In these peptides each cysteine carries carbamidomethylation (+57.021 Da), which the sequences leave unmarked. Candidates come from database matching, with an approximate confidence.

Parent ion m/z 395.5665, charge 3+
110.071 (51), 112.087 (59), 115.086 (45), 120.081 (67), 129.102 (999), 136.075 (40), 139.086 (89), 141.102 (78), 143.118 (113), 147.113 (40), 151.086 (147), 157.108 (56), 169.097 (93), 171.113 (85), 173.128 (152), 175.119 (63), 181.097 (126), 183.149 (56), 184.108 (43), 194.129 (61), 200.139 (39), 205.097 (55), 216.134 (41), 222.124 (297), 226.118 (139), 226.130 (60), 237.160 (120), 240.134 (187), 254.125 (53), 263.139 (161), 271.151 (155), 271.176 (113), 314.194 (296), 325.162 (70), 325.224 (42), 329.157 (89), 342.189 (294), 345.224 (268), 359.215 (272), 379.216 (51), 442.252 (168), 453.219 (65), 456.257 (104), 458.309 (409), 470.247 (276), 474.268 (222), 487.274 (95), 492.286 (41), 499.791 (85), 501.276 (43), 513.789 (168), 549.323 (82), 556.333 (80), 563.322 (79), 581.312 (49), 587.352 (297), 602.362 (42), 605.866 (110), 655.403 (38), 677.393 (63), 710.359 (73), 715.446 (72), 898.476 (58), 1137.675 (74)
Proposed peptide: RNAQKEGLRL
How sure: almost certain
PTMs: none
Elemental formula: C49H89N19O15
Calculated mass: 1183.6786 Da
Explained intensity: 32%
Species: Caenorhabditis elegans
Neutral mass: 1183.678 Da
Order taken from the database: R1-N2, G7-L10
Ion assignments:
imm(R-NH3): 112.087
b2-NH3: 254.125
b2: 271.151
y2-NH3: 271.176
a3: 314.194
b3-NH3: 325.162
b3: 342.189
a4: 442.252
b4-NH3: 453.219
EGLR internal: 456.257
y4: 458.309
b4: 470.247
b5-NH3: 581.312
y5: 587.352
b6-NH3: 710.359
y6: 715.446

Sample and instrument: The material is from Caenorhabditis elegans. The protease used was chymotrypsin.